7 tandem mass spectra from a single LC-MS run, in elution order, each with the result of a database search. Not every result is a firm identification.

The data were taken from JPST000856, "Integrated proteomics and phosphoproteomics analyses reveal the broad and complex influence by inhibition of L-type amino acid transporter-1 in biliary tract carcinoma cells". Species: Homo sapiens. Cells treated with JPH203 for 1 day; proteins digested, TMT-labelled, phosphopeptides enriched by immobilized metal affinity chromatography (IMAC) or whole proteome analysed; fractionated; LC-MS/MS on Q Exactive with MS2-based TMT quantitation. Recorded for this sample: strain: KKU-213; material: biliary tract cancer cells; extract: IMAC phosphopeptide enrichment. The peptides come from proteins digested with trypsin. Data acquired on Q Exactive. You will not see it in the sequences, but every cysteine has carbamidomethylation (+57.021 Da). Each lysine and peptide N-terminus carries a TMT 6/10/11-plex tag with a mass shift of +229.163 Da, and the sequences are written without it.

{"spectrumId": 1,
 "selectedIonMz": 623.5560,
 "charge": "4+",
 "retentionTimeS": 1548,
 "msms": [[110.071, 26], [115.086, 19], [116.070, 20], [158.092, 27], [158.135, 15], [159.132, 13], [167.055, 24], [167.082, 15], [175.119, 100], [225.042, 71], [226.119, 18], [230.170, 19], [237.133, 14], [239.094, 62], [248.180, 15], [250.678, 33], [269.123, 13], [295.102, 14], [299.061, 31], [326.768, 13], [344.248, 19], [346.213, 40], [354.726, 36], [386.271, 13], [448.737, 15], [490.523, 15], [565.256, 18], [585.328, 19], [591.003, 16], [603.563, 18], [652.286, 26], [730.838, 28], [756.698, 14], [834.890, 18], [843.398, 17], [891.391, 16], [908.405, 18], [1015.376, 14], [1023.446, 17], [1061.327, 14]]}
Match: RRPS(ph)PQPSPRDQQSSSSER [fairly high, 90%]
Theoretical neutral mass: 2490.1928 Da
Precursor neutral mass: 2490.195 Da
Peak assignments: y1-NH3+ (158.092), y1+ (175.119), cleaved tag (230.170), b4-H3PO4++ (354.726), b1+ (386.271), y5+ (565.256), y6+ (652.286), y13++ (730.838), y15++ (843.398), y8+ (908.405)

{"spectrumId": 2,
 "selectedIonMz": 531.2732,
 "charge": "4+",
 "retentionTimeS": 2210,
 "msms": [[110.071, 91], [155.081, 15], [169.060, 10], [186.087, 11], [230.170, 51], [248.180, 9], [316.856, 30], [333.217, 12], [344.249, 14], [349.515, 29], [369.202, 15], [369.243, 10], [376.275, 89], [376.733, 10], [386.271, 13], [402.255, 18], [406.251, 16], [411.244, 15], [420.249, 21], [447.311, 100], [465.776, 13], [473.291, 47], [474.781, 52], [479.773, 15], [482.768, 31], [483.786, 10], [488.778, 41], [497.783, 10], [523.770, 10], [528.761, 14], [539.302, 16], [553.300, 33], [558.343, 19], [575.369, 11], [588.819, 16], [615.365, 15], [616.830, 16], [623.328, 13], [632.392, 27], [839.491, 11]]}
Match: RPLS(ph)SSHEASEGQAK [fairly high, 90%]; RPLSS(ph)SHEASEGQAK [very low, 5%]
These differ only in where the modification sits.
Theoretical neutral mass: 2121.0621 Da
Precursor neutral mass: 2121.064 Da
Peak assignments under the best match: immonium H (110.071), int. GQ (186.087), cleaved tag (230.170), b4-H3PO4++ (333.217), y1+ (376.275), b5-H3PO4++ (376.733), b1+ (386.271), b6-H3PO4++ (420.249), y2+ (447.311), b7-H3PO4++ (488.778), b7-H2O++ (528.761), b8-H3PO4++ (553.300), y3-NH3+ (558.343), y3+ (575.369), b9-H3PO4++ (588.819), y4-NH3+ (615.365), y4+ (632.392), b6-H3PO4+ (839.491)

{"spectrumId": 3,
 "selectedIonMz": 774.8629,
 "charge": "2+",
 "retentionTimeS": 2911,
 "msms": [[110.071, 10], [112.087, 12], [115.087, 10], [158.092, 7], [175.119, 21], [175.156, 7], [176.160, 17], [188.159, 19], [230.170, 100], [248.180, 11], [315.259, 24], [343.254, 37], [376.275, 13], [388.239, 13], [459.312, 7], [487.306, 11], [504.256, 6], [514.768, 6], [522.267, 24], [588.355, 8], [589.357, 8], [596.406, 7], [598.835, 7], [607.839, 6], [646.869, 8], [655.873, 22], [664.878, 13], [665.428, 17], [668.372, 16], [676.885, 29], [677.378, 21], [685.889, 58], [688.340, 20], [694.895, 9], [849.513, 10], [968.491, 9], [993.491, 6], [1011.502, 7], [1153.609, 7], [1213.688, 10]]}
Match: LPRS(ph)PS(ph)PYSR [low, 50%]; LPRS(ph)PSPYS(ph)R [low, 45%]
These differ only in where the modification sits.
Precursor neutral mass: 1547.711 Da
Peak assignments under the best match: immonium R-NH3 (112.087), y1-NH3+ (158.092), y1+ (175.119), cleaved tag (230.170), a1+ (315.259), b1+ (343.254), y4-H2O+ (504.256), y4+ (522.267), b3+ (596.406), b4-H3PO4+ (665.428), y6-H3PO4+ (688.340)

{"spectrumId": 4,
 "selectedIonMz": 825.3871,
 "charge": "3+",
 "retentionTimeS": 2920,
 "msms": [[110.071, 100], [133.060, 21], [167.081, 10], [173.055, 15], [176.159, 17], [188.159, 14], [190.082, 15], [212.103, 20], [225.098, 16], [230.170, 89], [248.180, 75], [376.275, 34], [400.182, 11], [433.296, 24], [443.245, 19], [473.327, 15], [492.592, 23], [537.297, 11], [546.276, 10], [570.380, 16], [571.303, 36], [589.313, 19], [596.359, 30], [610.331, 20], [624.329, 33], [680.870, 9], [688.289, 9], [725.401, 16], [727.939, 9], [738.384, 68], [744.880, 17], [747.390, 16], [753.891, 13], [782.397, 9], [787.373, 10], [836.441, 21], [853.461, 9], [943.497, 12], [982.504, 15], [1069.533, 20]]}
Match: GSS(ph)QPNLSTSHSEQEYGK [very low, 30%]; GSSQPNLS(ph)TSHSEQEYGK [very low, 25%]; GSSQPNLSTS(ph)HSEQEYGK [very low, 10%]; GSSQPNLST(ph)SHSEQEYGK [very low, 10%]
These differ only in where the modification sits.
Precursor neutral mass: 2473.139 Da
Peak assignments under the best match: immonium H (110.071), cleaved tag (230.170), y1+ (376.275), y2+ (433.296), b3-H3PO4+ (443.245), b4-H3PO4+ (571.303), y3+ (596.359), y4+ (725.401), b6-H3PO4+ (782.397), y5-NH3+ (836.441), y5+ (853.461), y6+ (982.504), y7+ (1069.533)

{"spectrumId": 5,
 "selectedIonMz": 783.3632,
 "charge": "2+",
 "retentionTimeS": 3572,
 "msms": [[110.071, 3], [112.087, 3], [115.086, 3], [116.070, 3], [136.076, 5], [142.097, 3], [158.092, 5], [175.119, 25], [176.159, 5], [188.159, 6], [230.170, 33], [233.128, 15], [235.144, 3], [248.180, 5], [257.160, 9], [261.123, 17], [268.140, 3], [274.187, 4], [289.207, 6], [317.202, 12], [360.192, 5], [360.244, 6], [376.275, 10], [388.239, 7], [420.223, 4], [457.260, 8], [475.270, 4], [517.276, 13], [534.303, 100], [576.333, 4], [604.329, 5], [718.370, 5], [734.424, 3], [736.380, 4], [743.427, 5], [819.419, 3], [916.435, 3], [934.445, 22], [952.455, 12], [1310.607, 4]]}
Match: SASFNT(ph)DPYVR [medium, 65%]; SAS(ph)FNTDPYVR [very low, 35%]
These differ only in where the modification sits.
Precursor neutral mass: 1564.712 Da
Peak assignments under the best match: immonium R-NH3 (112.087), immonium Y (136.076), y1-NH3+ (158.092), y1+ (175.119), cleaved tag (230.170), int. PY-CO (233.128), y2-NH3+ (257.160), int. PY (261.123), y2+ (274.187), a1+ (289.207), b1+ (317.202), int. PYV (360.192), a2+ (360.244), b2+ (388.239), y3-NH3+ (420.223), b3-H2O+ (457.260), b3+ (475.270), y4-NH3+ (517.276), y4+ (534.303), b4-H2O+ (604.329), b5-H2O+ (718.370), b5+ (736.380), b6-H3PO4+ (819.419), b7-H3PO4+ (934.445)

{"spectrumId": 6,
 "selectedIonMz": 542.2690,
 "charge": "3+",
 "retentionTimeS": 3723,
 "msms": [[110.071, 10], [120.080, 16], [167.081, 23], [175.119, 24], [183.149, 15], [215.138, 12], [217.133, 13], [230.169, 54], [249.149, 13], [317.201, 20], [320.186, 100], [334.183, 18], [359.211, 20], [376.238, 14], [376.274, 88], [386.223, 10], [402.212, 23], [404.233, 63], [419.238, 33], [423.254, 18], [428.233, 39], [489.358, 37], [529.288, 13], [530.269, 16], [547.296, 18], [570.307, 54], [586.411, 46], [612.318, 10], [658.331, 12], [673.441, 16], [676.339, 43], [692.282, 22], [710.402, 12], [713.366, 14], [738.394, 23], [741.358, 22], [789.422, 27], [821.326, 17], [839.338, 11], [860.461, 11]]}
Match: SSPS(ph)PALEQPFR [high, 98%]
Theoretical neutral mass: 1623.7861 Da
Precursor neutral mass: 1623.785 Da
Peak assignments: immonium F (120.080), y1+ (175.119), cleaved tag (230.169), b1+ (317.201), a2+ (376.238), b2-H2O+ (386.223), y3-NH3+ (402.212), b2+ (404.233), y3+ (419.238), y4-H2O+ (529.288), y4-NH3+ (530.269), y4+ (547.296), b4-H3PO4+ (570.307), y5-H2O+ (658.331), y5+ (676.339), b6-H3PO4+ (738.394), y6+ (789.422), y7+ (860.461)

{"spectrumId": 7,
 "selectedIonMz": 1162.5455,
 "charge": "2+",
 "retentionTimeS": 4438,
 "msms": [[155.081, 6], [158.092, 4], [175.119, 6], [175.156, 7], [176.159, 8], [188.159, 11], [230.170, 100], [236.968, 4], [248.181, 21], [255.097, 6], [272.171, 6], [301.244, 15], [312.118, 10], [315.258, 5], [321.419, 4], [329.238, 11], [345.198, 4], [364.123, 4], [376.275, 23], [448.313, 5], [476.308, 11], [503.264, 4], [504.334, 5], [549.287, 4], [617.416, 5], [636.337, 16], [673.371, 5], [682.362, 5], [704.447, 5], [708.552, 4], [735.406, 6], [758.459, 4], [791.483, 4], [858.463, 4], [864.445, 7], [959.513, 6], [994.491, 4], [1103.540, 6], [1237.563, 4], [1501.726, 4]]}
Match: VFCVEEEDS(ph)ESSLQK [fairly high, 95%]
Theoretical neutral mass: 2323.0697 Da
Precursor neutral mass: 2323.076 Da
Peak assignments: cleaved tag (230.170), a1+ (301.244), b1+ (329.238), y1+ (376.275), a2+ (448.313), b2+ (476.308), y2+ (504.334), y3+ (617.416), b3+ (636.337), y4+ (704.447), b4+ (735.406), y5+ (791.483), b5+ (864.445), b8+ (1237.563)